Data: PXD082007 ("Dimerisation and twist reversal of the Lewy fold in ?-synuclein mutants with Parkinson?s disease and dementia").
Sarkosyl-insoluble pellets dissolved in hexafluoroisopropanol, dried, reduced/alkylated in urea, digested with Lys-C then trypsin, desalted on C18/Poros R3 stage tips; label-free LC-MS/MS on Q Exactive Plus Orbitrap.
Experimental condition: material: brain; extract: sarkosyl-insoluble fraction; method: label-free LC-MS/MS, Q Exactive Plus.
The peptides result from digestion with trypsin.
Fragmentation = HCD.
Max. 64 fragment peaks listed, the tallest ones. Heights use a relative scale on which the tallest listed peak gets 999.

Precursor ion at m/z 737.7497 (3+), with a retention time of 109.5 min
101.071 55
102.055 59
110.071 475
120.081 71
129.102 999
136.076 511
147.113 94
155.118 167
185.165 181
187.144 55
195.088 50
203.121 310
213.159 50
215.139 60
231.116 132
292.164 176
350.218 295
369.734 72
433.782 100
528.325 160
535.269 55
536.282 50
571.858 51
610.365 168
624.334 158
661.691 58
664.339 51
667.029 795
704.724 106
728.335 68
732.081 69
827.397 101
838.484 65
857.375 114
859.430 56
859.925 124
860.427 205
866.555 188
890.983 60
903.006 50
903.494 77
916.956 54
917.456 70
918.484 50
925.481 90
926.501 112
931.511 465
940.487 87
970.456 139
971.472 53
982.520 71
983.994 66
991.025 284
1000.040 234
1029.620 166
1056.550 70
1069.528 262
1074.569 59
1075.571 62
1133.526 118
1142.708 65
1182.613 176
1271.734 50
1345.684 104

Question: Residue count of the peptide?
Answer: It contains 19 residues.

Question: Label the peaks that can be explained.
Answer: imm Q (101.071); imm E (102.055); imm H (110.071); y1-H2O (129.102); imm Y (136.076); y1 (147.113); a2 (185.165); internal HG (195.088); b2 (213.159); internal YK (292.164); b3 (350.218); y7 2+ (369.734); y8 2+ (433.782); y5 (528.325); b9 2+ (535.269); b5 (536.282); y10 2+ (571.858); b6 (664.339); y17 3+ (667.029); y18 3+ (704.724); b7 (827.397); y14 2+ (838.484); y8 (866.555); b15 2+ (890.983); y15 2+ (903.006); y16 2+ (931.511); b8 (940.487); y17 2+ (1000.040); y9 (1029.620); b9 (1069.528); y10 (1142.708); b10 (1182.613); y11 (1271.734); b11 (1345.684)

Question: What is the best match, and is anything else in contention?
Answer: VLHGEQYLELYKPLPRAGK, probability 0.99